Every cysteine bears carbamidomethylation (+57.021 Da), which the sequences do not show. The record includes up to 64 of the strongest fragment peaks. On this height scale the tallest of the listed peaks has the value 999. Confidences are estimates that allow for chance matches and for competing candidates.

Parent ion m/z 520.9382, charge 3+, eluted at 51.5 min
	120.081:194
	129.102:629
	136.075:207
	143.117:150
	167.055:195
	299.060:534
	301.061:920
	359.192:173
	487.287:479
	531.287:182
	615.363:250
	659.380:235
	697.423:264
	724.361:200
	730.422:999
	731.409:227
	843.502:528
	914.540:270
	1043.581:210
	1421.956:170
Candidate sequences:
1. LGDMTEAIAKENLR (confidence 99%)
Mods: none
Chemical formula: C65H113N19O23S
Error: -3.2 ppm
Bonds covered: 7 of 13
Organism: Streptococcus mutans
Precursor neutral mass: 1559.793 Da
Residues the ladder does not order: G2-T5, E11-R14
Peaks accounted for: 143.117 a2, 531.287 y4, 659.380 y5, 724.361 y13²⁺, 730.422 y6, 843.502 y7, 914.540 y8, 1043.581 y9

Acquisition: organism=Streptococcus mutans serotype C. Recorded for this sample: material: cytoplasmic membrane; medium: Terleckyj defined medium; genotype: sfp deletion. The digest was prepared with trypsin. Which instrument? Q Exactive HF.